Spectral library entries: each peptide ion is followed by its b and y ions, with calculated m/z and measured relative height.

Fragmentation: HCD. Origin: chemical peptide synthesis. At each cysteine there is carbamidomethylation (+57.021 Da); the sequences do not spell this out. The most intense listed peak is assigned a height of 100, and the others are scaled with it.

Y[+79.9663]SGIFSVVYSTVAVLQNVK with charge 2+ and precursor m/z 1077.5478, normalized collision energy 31
147.1128:9 [y1]
246.1812:3 [y2]
331.0690:27 [b2]
360.2242:20 [y3]
388.0904:40 [b3]
488.2827:30 [y4]
501.1745:33 [b4]
601.3668:81 [y5]
648.2429:23 [b5]
700.4352:32 [y6]
735.2750:9 [b6]
771.4723:58 [y7]
834.3433:12 [b7]
870.5407:15 [y8]
933.4117:13 [b8]
971.5884:29 [y9]
1058.6205:61 [y10]
1221.6837:100 [y11]
1320.7522:83 [y12]
1419.8206:19 [y13]
1506.8527:24 [y14]
1653.9210:16 [y15]

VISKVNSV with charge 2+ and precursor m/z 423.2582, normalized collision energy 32
118.0863:29 [y1]
205.1183:16 [y2]
213.1598:21 [b2]
319.1612:8 [y3]
418.2296:7 [y4]
428.2867:14 [b4]
546.3246:12 [y5]
633.3566:100 [y6]
641.3981:4 [b6]
728.4301:7 [b7]
746.4407:25 [y7]

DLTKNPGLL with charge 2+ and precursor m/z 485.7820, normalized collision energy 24
132.1019:32 [y1]
229.1183:43 [b2]
245.1860:13 [y2]
330.1660:9 [b3]
335.1819:2 [b6(2+)]
363.6927:21 [b7(2+)]
371.7265:11 [y7(2+)]
399.2602:17 [y4]
420.2347:11 [b8(2+)]
428.2686:2 [y8(2+)]
458.2609:2 [b4]
513.3031:5 [y5]
572.3038:8 [b5]
641.3981:23 [y6]
726.3781:42 [b7]
742.4457:100 [y7]
839.4622:29 [b8]

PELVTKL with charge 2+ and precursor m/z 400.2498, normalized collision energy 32
132.1019:19 [y1]
227.1026:100 [b2]
260.1969:43 [y2]
334.7025:4 [b6(2+)]
340.1867:68 [b3]
361.2445:41 [y3]
439.2551:18 [b4]
460.3130:17 [y4]
540.3028:5 [b5]
573.3970:18 [y5]
668.3978:2 [b6]
702.4396:20 [y6]

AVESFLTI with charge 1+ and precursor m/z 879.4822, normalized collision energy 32
171.1128:100 [b2]
233.1496:43 [y2]
300.1554:52 [b3]
346.2336:9 [y3]
387.1874:83 [b4]
534.2559:35 [b5]
647.3399:17 [b6]
748.3876:16 [b7]

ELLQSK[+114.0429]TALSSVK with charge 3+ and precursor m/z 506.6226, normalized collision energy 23
147.1128:7 [y1]
243.1339:16 [b2]
246.1812:2 [y2]
267.1683:9 [y5(2+)]
302.6869:5 [y6(2+)]
333.2133:9 [y3]
353.2107:15 [y7(2+)]
356.2180:4 [b3]
407.2269:3 [b6(2+)]
420.2453:52 [y4]
457.7507:3 [b7(2+)]
474.2797:24 [y8(2+)]
493.2693:3 [b8(2+)]
517.7957:83 [y9(2+)]
533.3293:100 [y5]
571.3086:5 [b5]
581.8250:29 [y10(2+)]
604.3665:69 [y6]
638.3670:73 [y11(2+)]
694.9090:5 [y12(2+)]
705.4141:86 [y7]
813.4465:2 [b6]
1034.5841:3 [y9]

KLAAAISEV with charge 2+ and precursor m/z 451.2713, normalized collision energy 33
118.0863:97 [y1]
242.1863:5 [b2]
247.1288:7 [y2]
313.2234:14 [b3]
328.2105:6 [b7(2+)]
334.1609:10 [y3]
384.2605:19 [b4]
455.2976:100 [b5]
568.3817:56 [b6]
655.4138:27 [b7]
784.4564:22 [b8]

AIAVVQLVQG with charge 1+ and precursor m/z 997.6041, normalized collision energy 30
185.1284:14 [b2]
204.0979:11 [y2]
256.1656:67 [b3]
303.1663:10 [y3]
355.2340:100 [b4]
454.3024:48 [b5]
544.3090:7 [y5]
582.3610:63 [b6]
695.4450:55 [b7]
794.5134:10 [b8]

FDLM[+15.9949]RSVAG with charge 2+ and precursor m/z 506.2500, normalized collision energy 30
147.0764:87 [y2]
246.1448:5 [y3]
263.1026:92 [b2]
340.1653:25 [b5(2+)]
375.2024:19 [y7(2+)]
376.1867:6 [b3]
383.6812:39 [b6(2+)]
433.2155:16 [b7(2+)]
468.7340:16 [b8(2+)]
489.2780:31 [y5]
636.3134:66 [y6]
749.3975:74 [y7]
766.3552:34 [b6]
864.4244:72 [y8]
865.4236:100 [b7]

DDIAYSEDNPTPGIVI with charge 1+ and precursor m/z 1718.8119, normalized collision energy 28
344.1452:5 [b3]
415.1823:15 [b4]
498.3286:100 [y5]
578.2457:19 [b5]
599.3763:3 [y6]
665.2777:7 [b6]
696.4291:60 [y7]
794.3203:3 [b7]
810.4720:12 [y8]
909.3472:11 [b8]
1023.3901:23 [b9]
1120.4429:4 [b10]
1141.5735:5 [y11]
1221.4906:17 [b11]
1375.5648:3 [b13]
1488.6489:8 [b14]

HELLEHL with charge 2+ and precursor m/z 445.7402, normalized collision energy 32
132.1019:22 [y1]
267.1088:100 [b2]
269.1608:72 [y2]
380.1928:89 [b3]
398.2034:15 [y3]
493.2769:44 [b4]
511.2875:13 [y4]
622.3195:97 [b5]
624.3715:16 [y5]
753.4141:16 [y6]
759.3784:7 [b6]

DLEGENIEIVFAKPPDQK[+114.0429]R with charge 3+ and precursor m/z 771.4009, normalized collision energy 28
175.1190:3 [y1]
229.1183:28 [b2]
358.1609:9 [b3]
415.1823:3 [b4]
427.7276:11 [y6(2+)]
491.7751:4 [y7(2+)]
527.2936:3 [y8(2+)]
544.2249:3 [b5]
545.3154:8 [y3]
600.8278:10 [y9(2+)]
650.3621:13 [y10(2+)]
658.2679:2 [b6]
706.9041:9 [y11(2+)]
757.3951:5 [y5]
771.4254:100 [y12(2+)]
827.9674:11 [y13(2+)]
854.4479:60 [y6]
884.4436:2 [b16(2+)]
884.9888:19 [y14(2+)]
949.5101:6 [y15(2+)]
978.0209:54 [y16(2+)]
982.5428:10 [y7]
1042.5422:41 [y17(2+)]
1053.5800:7 [y8]
1200.6484:7 [y9]
1299.7168:5 [y10]

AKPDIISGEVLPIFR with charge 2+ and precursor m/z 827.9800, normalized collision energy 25
175.1190:3 [y1]
200.1394:15 [b2]
412.2191:3 [b4]
525.3031:9 [b5]
532.3242:24 [y4]
638.3872:12 [b6]
645.4083:12 [y5]
725.4192:6 [b7]
728.4139:100 [y13(2+)]
744.4767:9 [y6]
792.4614:6 [y14(2+)]
873.5193:6 [y7]
930.5407:21 [y8]
1010.5517:3 [b10]
1017.5728:45 [y9]
1123.6357:9 [b11]
1130.6569:27 [y10]
1243.7408:6 [y11]
1455.8206:27 [y13]

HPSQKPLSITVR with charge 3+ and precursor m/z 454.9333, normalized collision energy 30
175.1190:16 [y1]
235.1190:68 [b2]
274.1874:3 [y2]
289.6559:1 [b5(2+)]
322.1510:5 [b3]
338.1823:14 [b6(2+)]
375.2350:26 [y3]
393.2476:34 [y7(2+)]
394.7243:12 [b7(2+)]
450.2096:8 [b4]
457.2951:9 [y8(2+)]
488.3191:23 [y4]
494.7823:3 [b9(2+)]
564.8404:17 [y10(2+)]
575.3511:100 [y5]
578.3045:9 [b5]
613.3668:71 [y11(2+)]
688.4352:31 [y6]
785.4880:94 [y7]
913.5829:5 [y8]